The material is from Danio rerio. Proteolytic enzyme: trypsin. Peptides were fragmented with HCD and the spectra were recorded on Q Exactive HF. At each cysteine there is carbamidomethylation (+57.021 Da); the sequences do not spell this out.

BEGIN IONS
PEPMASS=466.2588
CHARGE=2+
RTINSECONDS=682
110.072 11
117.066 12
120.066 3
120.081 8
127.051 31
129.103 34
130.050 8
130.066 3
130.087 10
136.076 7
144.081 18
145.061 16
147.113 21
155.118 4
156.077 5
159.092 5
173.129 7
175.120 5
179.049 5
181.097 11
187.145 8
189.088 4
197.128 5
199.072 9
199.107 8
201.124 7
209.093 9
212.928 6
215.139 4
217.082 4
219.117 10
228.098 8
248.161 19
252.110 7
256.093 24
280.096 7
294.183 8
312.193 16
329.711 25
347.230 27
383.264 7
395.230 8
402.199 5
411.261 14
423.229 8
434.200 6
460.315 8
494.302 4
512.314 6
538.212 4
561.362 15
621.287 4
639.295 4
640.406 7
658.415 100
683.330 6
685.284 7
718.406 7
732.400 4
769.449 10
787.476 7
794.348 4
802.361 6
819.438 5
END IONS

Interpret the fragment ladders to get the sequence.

The neutral mass is 930.503 Da for the 2+ precursor at m/z 466.2588.

From a start of water plus a proton (19.018), the y ions read from the C-terminal end:
y1 147.113: +128.095 = K
y2 248.161: +101.048 = T
y3 347.230: +99.069 = V
y4 460.315: +113.085 = L/I
y5 561.362: +101.047 = T
y6 658.415: +97.053 = P
Subtract the last y ion from the whole peptide (MH+): 273.10 = maybe C(+57.02) + L/I, or S + W; order not shown

Putting the steps together: {273.10}PTLVTK. This is not a full sequence. Leu and Ile weigh the same, so both are written L.

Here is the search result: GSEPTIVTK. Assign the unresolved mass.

GSE accounts for the 273.10 gap (calc. 273.096).
Whole peptide: calculated 930.502 Da, measured 930.503.

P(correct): 99%
Peak identities:
* 117.066 = a2
* 127.051 = b2-18
* 129.103 = y1-18
* 130.087 = y1-17
* 145.061 = b2
* 147.113 = y1
* 173.129 = int. VT-28
* 181.097 = int. PT-18
* 187.145 = int. TI-28
* 189.088 = int. SE-28
* 197.128 = int. TI-18
* 199.072 = int. SE-18
* 199.107 = int. PT
* 201.124 = int. VT
* 215.139 = int. TI
* 217.082 = int. SE
* 248.161 = y2
* 256.093 = b3-18
* 294.183 = int. PTI-18
* 312.193 = int. PTI
* 329.711 = y6^2
* 347.230 = y3
* 411.261 = int. PTIV
* 460.315 = y4
* 561.362 = y5
* 640.406 = y6-18
* 658.415 = y6
* 769.449 = y7-18